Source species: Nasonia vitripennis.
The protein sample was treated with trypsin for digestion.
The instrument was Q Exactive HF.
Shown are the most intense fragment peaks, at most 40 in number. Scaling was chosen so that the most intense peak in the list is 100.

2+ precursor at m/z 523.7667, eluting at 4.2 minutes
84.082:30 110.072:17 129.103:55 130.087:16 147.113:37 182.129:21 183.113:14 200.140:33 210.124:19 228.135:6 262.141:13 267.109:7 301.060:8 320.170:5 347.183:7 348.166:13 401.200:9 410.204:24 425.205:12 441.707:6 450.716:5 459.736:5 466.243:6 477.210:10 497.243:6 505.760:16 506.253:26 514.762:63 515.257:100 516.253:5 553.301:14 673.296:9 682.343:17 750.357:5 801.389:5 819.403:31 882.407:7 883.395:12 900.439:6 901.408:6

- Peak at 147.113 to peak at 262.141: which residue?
  The step is 115.028; aspartate (D) has residue mass 115.027 and matches it.

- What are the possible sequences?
  QVHEKYDK
Confidence in the match: 0.99
Alternatives: nothing close

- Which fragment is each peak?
  147.113 [y1] | 262.141 [y2] | 425.205 [y3] | 553.301 [y4] | 682.343 [y5] | 819.403 [y6] | 410.204 [y6++] | 459.736 [y7++] | 228.135 [b2] | 450.716 [b7++] | 129.103 [y1-H2O] | 130.087 [y1-NH3] | 801.389 [y6-H2O] | 401.200 [y6-H2O++] | 210.124 [b2-H2O] | 347.183 [b3-H2O] | 348.166 [b3-NH3] | 477.210 [b4-NH3] | 882.407 [b7-H2O] | 883.395 [b7-NH3] | 441.707 [b7-H2O++] | 200.140 [a2] | 514.762 [prec-H2O++] | 515.257 [prec-NH3++] | 267.109 [internal-HE] | 84.082 [imm. K-NH3] | 110.072 [imm. H]